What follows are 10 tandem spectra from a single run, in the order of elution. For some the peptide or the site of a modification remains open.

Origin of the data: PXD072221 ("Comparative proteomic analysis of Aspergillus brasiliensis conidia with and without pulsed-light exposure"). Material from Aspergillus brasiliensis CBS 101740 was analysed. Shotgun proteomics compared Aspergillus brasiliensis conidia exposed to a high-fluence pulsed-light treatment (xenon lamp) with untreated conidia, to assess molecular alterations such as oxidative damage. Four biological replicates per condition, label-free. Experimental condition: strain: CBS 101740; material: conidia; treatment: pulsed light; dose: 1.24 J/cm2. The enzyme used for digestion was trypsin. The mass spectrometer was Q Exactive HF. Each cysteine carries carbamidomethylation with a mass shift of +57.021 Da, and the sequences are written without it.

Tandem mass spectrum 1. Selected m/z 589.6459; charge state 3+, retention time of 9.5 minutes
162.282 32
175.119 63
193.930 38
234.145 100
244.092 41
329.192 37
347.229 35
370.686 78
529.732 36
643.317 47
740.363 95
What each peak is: y1 +R at 175.12, y5 at 643.32, y6 +P at 740.36, y6++ at 370.69, QD internal at 244.09
Interpretation: NKIQDKEGIPPDQQR selected as M+1 60%

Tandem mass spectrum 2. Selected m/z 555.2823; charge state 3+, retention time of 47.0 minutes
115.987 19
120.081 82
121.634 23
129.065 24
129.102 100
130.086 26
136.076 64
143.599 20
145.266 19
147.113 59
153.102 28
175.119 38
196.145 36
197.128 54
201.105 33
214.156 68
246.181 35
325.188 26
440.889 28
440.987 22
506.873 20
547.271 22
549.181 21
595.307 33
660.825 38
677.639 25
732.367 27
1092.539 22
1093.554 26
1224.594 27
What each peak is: y1 +K at 147.11, y2 +V at 246.18, y5 +YGE at 595.31, y6 +H at 732.37, y10 at 1092.54, y12++ +PM at 660.83, y1-H2O at 129.10, y1-NH3 at 130.09, b3-H2O at 325.19, a2 at 214.16, imm(F) at 120.08, imm(Y) at 136.08
Interpretation: QITPMGGFVHYGEVK selected as M+1 90%
PTMs: none
Elemental formula: C76H115N19O21S
Stretches of unproven order: Q1-T3, P4-M5, G6-V9, Y11-E13

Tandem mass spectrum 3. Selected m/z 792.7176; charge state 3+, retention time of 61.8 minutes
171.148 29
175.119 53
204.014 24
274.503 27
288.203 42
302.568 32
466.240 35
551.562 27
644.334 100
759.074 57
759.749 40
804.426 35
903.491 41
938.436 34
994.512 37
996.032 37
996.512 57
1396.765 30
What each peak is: y1 +R at 175.12, y6 at 644.33, y8 +MY at 938.44, b7 at 804.43, b8 +V at 903.49
Interpretation: KDLYGNIVMSGGTTMYPGISDR selected as M+1 60%

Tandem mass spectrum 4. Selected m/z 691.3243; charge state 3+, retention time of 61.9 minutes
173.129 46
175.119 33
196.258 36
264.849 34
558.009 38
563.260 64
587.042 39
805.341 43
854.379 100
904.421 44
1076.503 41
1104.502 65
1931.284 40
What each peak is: y1 +R at 175.12, y5 at 563.26, y7 +YQ at 854.38, b7 at 805.34, b8 +V at 904.42, b10 +EA at 1104.50, a10 at 1076.50
Interpretation: EMSRTEAVEALYQDMAAR selected as M+1 90%
PTMs: none
Elemental formula: C85H139N25O31S2
Stretches of unproven order: E1-A7, E9-A10, Y12-Q13, D14-A17

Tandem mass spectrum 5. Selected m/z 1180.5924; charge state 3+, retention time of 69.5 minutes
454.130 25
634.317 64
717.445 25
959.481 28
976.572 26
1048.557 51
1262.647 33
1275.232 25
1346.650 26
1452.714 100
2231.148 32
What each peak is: y6 at 717.45, y9 +DSE at 1048.56, y11 +DV at 1262.65, b5 at 634.32, b8 +PEV at 959.48
Interpretation: KDQYVPEVSALDVSQTESGQLDVDSETKDLLK selected as M+3 45% or KDQYVPEVSALDVSQ(+0.98)TESGQLDVDSETKDLLK selected as M+2 10% or KDQYVPEVSALDVSQTESGQ(+0.98)LDVDSETKDLLK selected as M+2 5%

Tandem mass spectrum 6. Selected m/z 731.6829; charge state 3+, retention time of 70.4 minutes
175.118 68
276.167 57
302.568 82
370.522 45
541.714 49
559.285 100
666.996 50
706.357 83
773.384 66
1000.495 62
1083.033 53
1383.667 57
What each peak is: y1 +R at 175.12, y2 +T at 276.17, y5 +GPE at 559.29, y6 +F at 706.36, b10 at 1000.50
Interpretation: KEVADDAISAVEEEFGPETR selected as M+1 90%
PTMs: none
Elemental formula: C93H146N24O37
Stretches of unproven order: K1-A10, V11-E14, G16-E18

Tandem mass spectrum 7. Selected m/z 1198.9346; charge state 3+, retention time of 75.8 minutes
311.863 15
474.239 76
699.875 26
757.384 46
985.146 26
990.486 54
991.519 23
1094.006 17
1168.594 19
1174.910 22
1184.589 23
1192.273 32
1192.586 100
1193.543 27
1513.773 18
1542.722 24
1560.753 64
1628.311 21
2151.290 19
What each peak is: y4 at 474.24, y12++ at 699.88, y13 +D at 1513.77, y13++ at 757.38, y27++ at 1542.72, precursor-H2O+++ at 1192.27, precursor-NH3+++ at 1192.59
Interpretation: APAVGIDLGTTYSCVGVFRDDRIEIIANDQGNR selected as M+2 60%

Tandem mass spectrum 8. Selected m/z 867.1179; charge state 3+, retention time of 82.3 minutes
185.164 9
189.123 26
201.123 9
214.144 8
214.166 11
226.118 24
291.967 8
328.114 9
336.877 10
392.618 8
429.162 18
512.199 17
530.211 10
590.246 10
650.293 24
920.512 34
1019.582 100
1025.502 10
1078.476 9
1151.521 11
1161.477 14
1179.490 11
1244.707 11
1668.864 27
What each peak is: y2 +IG at 189.12, b9 at 920.51, b10 +V at 1019.58, b12 +PQ at 1244.71, b15 +YNF at 1668.86, PQ internal at 226.12, PSED internal at 429.16, PQYNF internal at 650.29
Interpretation: KGPAPLNLEVPQYNFPSEDTLVIG selected as M+1 55%

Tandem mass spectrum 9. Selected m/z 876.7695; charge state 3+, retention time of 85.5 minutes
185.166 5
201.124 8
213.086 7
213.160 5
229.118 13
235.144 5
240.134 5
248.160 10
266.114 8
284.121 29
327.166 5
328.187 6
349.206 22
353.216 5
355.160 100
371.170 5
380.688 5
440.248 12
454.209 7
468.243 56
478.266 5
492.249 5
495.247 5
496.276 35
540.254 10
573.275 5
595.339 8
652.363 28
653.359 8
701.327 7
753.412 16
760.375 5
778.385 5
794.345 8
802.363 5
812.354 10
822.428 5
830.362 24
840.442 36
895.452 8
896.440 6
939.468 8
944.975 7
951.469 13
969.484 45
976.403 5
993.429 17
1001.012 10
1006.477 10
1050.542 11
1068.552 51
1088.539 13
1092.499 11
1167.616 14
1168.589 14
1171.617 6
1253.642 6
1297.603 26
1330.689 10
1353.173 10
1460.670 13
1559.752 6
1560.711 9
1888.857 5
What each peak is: y2 +TK at 248.16, y3 +T at 349.21, y4 +F at 496.28, y5 +V at 595.34, y6 +G at 652.36, y7 +T at 753.41, y8 +S at 840.44, y9 +E at 969.48, y10 +V at 1068.55, y11 +V at 1167.62, y12 +Y at 1330.69, y17++ at 895.45, b2 +DP at 213.09, b3 +A at 284.12, b4 +A at 355.16, b5 +I at 468.24, b13 at 1297.60, b14 +Y at 1460.67, b15 +V at 1559.75, y4-H2O at 478.27, y8-H2O at 822.43, y9-H2O at 951.47, y10-H2O at 1050.54, b3-H2O at 266.11, a4 at 327.17, a5 at 440.25, VE-CO internal at 201.12, VE internal at 229.12, PAA internal at 240.13, VVE internal at 328.19, PAAI internal at 353.22, PWS internal at 371.17
Interpretation: DPAAIPWSTTGAEYVVESTGVFTTK selected as M+1 99%
PTMs: none
Elemental formula: C119H179N27O40
Stretches of unproven order: D1-P2, P6-S8, T9-E13, T24-K25

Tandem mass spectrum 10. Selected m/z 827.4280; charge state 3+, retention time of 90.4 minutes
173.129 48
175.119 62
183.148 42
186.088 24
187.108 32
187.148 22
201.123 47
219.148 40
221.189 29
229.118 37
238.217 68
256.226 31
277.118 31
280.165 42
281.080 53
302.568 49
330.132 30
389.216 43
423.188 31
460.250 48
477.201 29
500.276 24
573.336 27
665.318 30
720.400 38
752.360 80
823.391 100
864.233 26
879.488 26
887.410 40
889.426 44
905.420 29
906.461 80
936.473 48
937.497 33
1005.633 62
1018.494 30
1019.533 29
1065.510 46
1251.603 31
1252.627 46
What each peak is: y1 +R at 175.12, y5 at 665.32, y6 +S at 752.36, y7 +A at 823.39, y8 +L at 936.47, y9 +E at 1065.51, y11 +SV at 1251.60, b8 at 905.42, b9 +I at 1018.49, b8-H2O at 887.41
Interpretation: GVFEELTEIPISVELASDFLDR selected as M+1 90%
PTMs: none
Elemental formula: C112H175N25O38
Stretches of unproven order: G1-E8, P10-I11, S12-V13, D18-D21